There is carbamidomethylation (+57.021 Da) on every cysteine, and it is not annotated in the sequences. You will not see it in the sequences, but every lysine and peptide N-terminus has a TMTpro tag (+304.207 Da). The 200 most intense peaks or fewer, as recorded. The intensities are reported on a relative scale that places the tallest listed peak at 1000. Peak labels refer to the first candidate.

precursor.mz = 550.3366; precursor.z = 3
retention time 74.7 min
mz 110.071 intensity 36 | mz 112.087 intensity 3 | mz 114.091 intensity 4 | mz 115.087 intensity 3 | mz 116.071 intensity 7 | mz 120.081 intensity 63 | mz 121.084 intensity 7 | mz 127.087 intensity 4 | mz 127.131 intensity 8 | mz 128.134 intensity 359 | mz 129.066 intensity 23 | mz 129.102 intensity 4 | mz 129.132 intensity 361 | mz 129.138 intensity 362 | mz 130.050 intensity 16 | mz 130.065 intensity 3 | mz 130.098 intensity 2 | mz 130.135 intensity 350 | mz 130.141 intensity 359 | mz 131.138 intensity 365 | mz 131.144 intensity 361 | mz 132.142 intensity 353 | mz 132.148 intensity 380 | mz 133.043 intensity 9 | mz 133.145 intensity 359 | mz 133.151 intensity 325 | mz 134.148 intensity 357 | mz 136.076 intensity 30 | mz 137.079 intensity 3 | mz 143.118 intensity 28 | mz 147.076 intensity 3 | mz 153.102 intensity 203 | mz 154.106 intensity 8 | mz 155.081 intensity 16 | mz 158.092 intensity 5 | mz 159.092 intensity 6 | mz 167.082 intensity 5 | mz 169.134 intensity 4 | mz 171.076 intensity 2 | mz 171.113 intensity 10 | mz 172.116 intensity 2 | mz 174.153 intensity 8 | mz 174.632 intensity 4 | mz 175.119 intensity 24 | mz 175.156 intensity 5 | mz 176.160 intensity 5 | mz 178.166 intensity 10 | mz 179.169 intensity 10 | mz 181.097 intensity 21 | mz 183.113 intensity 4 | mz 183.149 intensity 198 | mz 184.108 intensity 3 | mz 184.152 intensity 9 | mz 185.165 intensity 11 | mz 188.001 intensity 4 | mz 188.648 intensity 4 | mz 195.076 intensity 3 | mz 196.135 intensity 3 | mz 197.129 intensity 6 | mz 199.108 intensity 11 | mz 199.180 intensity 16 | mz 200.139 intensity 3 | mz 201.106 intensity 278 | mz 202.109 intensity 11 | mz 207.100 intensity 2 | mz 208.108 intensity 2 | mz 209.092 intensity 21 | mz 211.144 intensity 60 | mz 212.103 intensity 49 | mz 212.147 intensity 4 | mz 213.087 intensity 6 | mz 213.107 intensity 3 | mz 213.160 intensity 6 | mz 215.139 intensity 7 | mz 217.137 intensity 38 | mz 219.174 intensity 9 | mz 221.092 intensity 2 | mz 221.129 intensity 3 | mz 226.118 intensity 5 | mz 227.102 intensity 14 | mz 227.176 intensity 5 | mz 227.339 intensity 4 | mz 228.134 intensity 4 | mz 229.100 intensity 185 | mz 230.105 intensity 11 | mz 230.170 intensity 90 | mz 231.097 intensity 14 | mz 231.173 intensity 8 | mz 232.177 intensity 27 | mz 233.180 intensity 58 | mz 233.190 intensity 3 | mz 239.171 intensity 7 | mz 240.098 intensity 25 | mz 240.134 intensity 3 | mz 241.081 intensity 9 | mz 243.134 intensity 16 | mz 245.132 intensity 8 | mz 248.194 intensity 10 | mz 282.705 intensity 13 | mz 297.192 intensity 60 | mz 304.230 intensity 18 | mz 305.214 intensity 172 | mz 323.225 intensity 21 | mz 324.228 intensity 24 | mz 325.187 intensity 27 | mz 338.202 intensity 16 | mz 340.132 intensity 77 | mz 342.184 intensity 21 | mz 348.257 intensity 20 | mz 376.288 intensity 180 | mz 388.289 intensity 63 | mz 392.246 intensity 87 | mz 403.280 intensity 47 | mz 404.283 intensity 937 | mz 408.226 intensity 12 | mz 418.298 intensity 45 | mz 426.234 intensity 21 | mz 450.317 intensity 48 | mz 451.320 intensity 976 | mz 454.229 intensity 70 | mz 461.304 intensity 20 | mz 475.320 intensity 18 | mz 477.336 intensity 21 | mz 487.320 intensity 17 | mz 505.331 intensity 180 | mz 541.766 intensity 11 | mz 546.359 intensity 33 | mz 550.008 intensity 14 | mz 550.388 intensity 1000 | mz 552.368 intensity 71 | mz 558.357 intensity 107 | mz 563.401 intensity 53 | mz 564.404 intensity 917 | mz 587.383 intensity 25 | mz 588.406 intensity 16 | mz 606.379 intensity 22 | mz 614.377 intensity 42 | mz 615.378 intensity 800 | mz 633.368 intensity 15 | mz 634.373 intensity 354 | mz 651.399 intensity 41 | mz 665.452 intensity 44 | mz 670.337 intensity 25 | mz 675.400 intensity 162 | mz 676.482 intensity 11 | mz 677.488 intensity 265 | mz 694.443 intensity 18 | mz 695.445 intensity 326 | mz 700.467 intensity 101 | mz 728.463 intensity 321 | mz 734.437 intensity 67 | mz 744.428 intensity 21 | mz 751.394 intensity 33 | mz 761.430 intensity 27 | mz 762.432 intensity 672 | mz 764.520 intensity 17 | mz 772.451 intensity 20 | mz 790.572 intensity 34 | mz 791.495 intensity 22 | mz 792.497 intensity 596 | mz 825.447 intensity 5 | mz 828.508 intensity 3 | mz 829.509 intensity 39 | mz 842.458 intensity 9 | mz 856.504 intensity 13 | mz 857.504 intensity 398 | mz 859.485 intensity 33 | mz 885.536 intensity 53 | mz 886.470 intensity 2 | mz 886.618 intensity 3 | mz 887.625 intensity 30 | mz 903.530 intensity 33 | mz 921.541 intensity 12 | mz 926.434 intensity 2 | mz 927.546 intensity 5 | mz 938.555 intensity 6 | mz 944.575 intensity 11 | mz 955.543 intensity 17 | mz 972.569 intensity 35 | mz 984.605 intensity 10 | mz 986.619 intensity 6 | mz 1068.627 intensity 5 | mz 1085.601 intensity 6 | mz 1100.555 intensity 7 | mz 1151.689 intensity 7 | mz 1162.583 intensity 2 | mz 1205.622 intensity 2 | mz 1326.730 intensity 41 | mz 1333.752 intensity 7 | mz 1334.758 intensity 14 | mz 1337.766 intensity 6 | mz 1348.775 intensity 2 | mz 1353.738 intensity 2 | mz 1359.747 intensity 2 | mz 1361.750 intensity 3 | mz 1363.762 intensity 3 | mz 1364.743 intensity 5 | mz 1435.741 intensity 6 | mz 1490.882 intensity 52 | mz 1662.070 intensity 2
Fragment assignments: PG-CO internal 127.087; reporter 127.131; reporter 128.134; reporter 129.132; reporter 129.138; reporter 130.135; reporter 130.141; reporter 131.138; reporter 131.144; reporter 132.142; reporter 132.148; reporter 133.145; reporter 133.151; reporter 134.148; GI-CO internal 143.118; PG internal 155.081; GI internal 171.113; GI internal M+1 172.116; EP-CO internal 199.108; PM-CO internal 201.106; PM-CO internal M+1 202.109; EP-H2O internal 209.092; PGG internal 212.103; PGG internal M+1 213.107; IE-CO internal 215.139; ML-CO internal 217.137; EP internal 227.102; GGI internal 228.134; PM internal 229.100; PM internal M+1 230.105; IE internal 243.134; ML internal 245.132; y2^2 282.705; tag ion 305.214; PGGI internal 325.187; PML internal 342.184; a1 376.288; b1 404.283; y1 451.320; PGGIE internal 454.229; b3 558.357; y2 564.404; a4 587.383; b4 615.378; y3 695.445; a5 700.467; b5 728.463; y4 792.497; a6 829.509; b6 857.504; y5-H2O 903.530; y5 921.541; b8 1085.601
Candidates:
#1 VPGGIEPMLK	near certain
Modifications: only the fixed ones
Monoisotopic mass: 1647.9879 Da
Share of listed intensity explained: 67%
Organism: Rattus norvegicus
Observed mass: 1647.988 Da
Order not shown by the fragments: P2-G3

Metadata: The specimen is from Rattus norvegicus. Recorded for this sample: material: hippocampus; time: aged (70 weeks old at start); tmt mix: ethanol gavage and water gavage rats; fraction: 10. The peptides result from digestion with trypsin. Which instrument? Q Exactive HF.